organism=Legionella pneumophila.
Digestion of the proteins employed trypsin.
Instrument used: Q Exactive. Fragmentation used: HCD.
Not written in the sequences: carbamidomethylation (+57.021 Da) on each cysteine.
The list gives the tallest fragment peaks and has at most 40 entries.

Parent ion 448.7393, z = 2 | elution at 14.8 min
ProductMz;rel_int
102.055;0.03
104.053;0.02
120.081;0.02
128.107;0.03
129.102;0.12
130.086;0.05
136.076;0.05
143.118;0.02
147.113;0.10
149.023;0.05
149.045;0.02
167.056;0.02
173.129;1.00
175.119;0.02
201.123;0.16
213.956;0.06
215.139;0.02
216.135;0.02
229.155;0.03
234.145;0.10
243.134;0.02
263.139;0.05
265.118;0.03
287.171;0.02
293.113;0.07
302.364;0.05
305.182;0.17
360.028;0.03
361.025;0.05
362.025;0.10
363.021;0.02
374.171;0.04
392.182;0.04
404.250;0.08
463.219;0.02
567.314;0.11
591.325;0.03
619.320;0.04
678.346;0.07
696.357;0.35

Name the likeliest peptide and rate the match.
#1 SIEYVASK (confidence 99%)

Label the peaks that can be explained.
147.113 y1+; 234.145 y2+; 305.182 y3+; 404.250 y4+; 567.314 y5+; 696.357 y6+; 201.123 b2+; 129.102 y1-H2O+; 130.086 y1-NH3+; 216.135 y2-H2O+; 287.171 y3-H2O+; 678.346 y6-H2O+; 173.129 a2+; 215.139 IE-CO internal; 243.134 IE internal; 263.139 YV internal; 265.118 EY-CO internal; 293.113 EY internal; 374.171 EYV-H2O internal; 392.182 EYV internal; 463.219 EYVA internal; 102.055 imm E; 136.076 imm Y